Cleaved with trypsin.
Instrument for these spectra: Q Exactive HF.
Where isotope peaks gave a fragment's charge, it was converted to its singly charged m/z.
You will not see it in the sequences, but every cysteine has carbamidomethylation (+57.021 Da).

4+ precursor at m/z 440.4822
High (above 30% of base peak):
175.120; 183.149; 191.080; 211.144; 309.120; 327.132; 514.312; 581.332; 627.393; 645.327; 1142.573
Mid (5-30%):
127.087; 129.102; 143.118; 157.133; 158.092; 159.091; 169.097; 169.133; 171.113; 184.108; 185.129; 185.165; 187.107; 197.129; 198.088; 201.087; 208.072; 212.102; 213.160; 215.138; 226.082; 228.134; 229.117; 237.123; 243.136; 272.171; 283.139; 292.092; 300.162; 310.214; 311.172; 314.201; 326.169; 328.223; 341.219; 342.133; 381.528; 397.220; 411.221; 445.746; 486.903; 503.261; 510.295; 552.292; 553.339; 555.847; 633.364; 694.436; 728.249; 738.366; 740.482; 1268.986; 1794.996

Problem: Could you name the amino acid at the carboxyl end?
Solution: Residue: arginine (R).

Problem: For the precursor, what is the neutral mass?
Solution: 1757.900 Da. Working: subtract the proton mass 1.00728 from the m/z, then multiply by 4.

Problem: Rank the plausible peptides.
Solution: LAVWFHDAVYRPER - almost certain, 99%

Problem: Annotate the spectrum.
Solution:
y1	175.120
y9	1142.573
y10^2+	645.327
immonium W	159.091
a2	157.133
b2	185.129
y1-NH3	158.092
y11^2+	738.366
y7^2+	445.746
y8^2+	503.261
y9^3+	381.528

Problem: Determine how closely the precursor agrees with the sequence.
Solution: The mass error is -0.3 ppm, as the calculated m/z is 440.4823.

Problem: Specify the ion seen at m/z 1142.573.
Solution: m/z 1142.573 = y9; the last 9 residues (HDAVYRPER), charge 1+.

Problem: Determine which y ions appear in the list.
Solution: y1, y7, y8, y9, y10 and y11.

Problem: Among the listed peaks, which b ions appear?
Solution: b2.